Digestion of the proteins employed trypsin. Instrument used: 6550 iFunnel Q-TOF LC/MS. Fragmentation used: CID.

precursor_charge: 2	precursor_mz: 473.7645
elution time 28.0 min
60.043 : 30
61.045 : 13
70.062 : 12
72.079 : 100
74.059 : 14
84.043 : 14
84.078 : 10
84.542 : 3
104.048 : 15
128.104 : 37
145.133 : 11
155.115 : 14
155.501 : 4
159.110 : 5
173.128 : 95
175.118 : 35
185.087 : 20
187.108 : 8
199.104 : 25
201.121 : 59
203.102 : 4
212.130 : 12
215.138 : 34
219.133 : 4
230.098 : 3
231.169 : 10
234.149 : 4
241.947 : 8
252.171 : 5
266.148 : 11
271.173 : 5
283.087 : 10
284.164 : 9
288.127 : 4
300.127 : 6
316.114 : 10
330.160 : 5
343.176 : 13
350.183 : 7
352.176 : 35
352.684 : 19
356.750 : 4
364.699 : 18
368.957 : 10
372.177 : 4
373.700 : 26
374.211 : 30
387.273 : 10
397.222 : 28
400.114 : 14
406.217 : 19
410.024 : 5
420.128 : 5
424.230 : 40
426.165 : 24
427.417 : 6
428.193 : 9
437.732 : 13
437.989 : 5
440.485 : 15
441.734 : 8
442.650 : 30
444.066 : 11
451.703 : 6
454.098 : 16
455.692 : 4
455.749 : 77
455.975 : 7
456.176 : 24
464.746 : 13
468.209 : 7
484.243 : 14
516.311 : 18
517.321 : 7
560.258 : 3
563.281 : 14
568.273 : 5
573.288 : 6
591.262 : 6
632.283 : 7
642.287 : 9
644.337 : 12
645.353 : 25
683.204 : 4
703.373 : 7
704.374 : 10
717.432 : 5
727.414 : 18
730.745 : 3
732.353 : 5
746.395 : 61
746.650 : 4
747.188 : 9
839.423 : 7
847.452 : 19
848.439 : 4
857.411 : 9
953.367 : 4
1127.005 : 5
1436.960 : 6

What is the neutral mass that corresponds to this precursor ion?
With 1.00728 as the proton mass, (m/z − 1.00728) × 2 = 945.514 Da.

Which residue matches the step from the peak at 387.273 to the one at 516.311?
Gap: 129.038 | Match: glutamate (E) | Residue mass: 129.043

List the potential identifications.
#1 VTTEEVLR, probability 99%

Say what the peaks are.
175.12 (y1), 387.27 (y3), 516.31 (y4), 645.35 (y5), 746.40 (y6), 373.70 (y6²⁺), 847.45 (y7), 424.23 (y7²⁺), 201.12 (b2), 560.26 (b5), 271.17 (y2-NH3), 364.70 (y6-H2O²⁺), 284.16 (b3-H2O), 173.13 (a2), 72.08 (V immonium), 74.06 (T immonium), 84.04 (E-H2O immonium)

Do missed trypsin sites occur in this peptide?
Missed sites: 0.